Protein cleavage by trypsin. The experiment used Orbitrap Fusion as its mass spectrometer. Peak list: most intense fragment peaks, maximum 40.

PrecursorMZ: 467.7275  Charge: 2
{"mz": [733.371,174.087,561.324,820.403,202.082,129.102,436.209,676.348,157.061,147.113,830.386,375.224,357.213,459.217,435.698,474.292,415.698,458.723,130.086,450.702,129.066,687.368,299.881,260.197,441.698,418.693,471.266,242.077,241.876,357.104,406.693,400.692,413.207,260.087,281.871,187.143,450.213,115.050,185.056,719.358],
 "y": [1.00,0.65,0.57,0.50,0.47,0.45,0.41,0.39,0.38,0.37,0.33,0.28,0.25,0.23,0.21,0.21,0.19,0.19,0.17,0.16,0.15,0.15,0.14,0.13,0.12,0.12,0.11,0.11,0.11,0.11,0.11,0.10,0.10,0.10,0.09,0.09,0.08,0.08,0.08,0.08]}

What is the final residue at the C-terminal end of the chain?
Lysine, i.e. K.

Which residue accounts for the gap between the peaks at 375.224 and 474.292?
The residue mass of valine (V) is 99.068, which matches the gap of 99.068.

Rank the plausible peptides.
- NSGDSVS(fo)LK (fairly high)

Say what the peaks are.
733.371	y7
174.087	a2
561.324	y5
820.403	y8
202.082	b2
129.102	y1-H2O
676.348	y6
147.113	y1
375.224	y3
357.213	y3-H2O
459.217	prec-NH3^2
474.292	y4
458.723	prec-H2O^2
130.086	y1-NH3
260.197	y2
242.077	b3-NH3
357.104	b4-NH3
260.087	int SGD
185.056	b2-NH3